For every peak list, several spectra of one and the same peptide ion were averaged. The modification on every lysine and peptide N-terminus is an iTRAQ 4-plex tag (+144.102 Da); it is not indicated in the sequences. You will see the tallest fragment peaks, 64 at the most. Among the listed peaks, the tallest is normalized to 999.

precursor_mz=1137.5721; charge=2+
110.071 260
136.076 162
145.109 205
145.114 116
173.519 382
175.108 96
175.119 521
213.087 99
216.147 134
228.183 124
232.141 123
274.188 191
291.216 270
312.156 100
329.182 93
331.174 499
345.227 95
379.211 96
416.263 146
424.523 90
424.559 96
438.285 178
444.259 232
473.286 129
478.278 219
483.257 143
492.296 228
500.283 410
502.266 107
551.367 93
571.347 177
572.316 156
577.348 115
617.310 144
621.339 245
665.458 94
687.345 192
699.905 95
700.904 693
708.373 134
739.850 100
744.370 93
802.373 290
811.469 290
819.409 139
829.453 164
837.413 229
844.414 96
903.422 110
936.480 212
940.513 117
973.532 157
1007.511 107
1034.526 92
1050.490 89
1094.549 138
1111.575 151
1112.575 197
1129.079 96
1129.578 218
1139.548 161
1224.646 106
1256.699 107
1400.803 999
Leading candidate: ADLQDDTFIGNEPLTPEVR
Match probability: 0.99
Formula: C96[13C]3H156N25[15N]O35; Matched intensity: 35%; Bond coverage: 14 of 18
Ion assignments: y1+ at 175.119, b2+ at 331.174, y4+ at 500.283, y7+ at 811.469, b6+ at 802.373, b3+ at 444.259, intact tag at 145.109, y10+ M+1 at 1112.575, b5+ at 687.345, y2+ at 274.188, b4+ at 572.316, y10+ at 1111.575, a3+ at 416.263, y4-NH3+ at 483.257, y10-NH3+ at 1094.549, b1+ at 216.147, y8+ at 940.513, b7+ at 903.422, b8+ at 1050.490

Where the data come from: Sample: Plasmodium falciparum. Fragmentation type: HCD.